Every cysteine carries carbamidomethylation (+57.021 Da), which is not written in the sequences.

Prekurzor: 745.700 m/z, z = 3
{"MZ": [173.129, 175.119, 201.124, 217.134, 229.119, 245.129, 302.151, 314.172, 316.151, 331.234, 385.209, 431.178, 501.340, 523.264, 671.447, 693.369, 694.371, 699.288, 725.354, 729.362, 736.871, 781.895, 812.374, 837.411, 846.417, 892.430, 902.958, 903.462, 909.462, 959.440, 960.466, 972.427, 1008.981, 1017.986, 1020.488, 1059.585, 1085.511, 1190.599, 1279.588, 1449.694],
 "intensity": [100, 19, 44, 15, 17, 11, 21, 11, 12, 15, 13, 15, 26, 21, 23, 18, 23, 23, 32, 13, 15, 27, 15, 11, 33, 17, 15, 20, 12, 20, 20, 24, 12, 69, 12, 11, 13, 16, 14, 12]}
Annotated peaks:
y9 972.427
y10 +L 1085.511
y12 +GH 1279.588
y14 +GL 1449.694
y14^2 725.354
y15^2 +I 781.895
y16^2 +E 846.417
y17^2 +L 902.958
y18^2 +D 960.466
y19^2 +D 1017.986
b2 +SL 201.124
b3 +D 316.151
b4 +D 431.178
y16-H2O^2 837.411
y19-H2O^2 1008.981
a2 173.129
int. LD 229.119
y17^2 iso1 903.462
Call: SLDDLEIGLGHLSSSSFNSEK
Conf.: 0.90
Molecular formula: C95H151N25O37
Share of listed intensity explained: 57%
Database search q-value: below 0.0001
Protein: LIM domain and actin binding 1 (Lima1, G3HX69)
Residues: 230-250
Neutral mass: 2234.078 Da
Order not shown by the fragments: S1-L2, G8-L9, G10-H11, S13-K21

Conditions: The sample was prepared from Cricetulus griseus. Conditions of this sample: strain: CHO-K1GS (non-antibody producing); material: cell pellet; medium: CD FortiCHO with 4 mM L-glutamine; treatment: cycloheximide before harvest; dose: 100 µg/ml for 5 min; time: 96 h (exponential phase). Protein digestion was performed with trypsin. The instrument was Orbitrap Eclipse, and the fragmentation method was HCD.